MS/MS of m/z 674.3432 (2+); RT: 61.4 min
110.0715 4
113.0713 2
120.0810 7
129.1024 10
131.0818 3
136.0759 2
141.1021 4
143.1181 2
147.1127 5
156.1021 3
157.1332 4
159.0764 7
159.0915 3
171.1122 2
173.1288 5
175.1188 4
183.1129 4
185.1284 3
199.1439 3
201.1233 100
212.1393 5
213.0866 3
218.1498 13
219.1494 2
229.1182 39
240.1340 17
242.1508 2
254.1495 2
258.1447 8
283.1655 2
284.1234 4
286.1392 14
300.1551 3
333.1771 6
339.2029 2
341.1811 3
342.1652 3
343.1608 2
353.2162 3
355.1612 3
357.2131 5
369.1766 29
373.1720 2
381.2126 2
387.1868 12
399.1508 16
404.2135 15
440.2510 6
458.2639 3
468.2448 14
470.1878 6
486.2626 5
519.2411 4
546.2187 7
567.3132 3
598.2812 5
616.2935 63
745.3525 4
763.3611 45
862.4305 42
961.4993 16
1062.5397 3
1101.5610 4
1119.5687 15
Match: DIGTVVFPDADAK
Confidence: very strong
Next best: none found
Modified residues: none
Explained intensity: 82%
Bonds covered: 11 of 12
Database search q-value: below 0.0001
Protein's organism: Myxococcus xanthus
What each peak is: 201.1233 -> a2+; 616.2935 -> y6+; 763.3611 -> y7+; 862.4305 -> y8+; 229.1182 -> b2+; 369.1766 -> b4-H2O+; 399.1508 -> internal PDAD; 961.4993 -> y9+; 404.2135 -> y4+; 1119.5687 -> y11+; 468.2448 -> b5-H2O+; 286.1392 -> b3+; 218.1498 -> y2+; 387.1868 -> b4+; 129.1024 -> y1-H2O+; 258.1447 -> a3+; 159.0764 -> internal GT; 120.0810 -> immonium F; 470.1878 -> internal PDADA; 333.1771 -> y3+; 357.2131 -> internal GTVV; 598.2812 -> y6-H2O+; 147.1127 -> y1+; 284.1234 -> internal PDA; 519.2411 -> y5+; 1101.5610 -> y11-H2O+; 745.3525 -> y7-H2O+; 213.0866 -> internal PD; 131.0818 -> internal GT-CO; 1062.5397 -> y10+; 199.1439 -> internal VV; 567.3132 -> b6-H2O+; 143.1181 -> internal IG-CO; 171.1122 -> internal IG

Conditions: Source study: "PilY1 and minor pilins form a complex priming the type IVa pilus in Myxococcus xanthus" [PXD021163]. Taxon: Myxococcus xanthus DK 1622. The digest was prepared with trypsin. The instrument used was Q Exactive.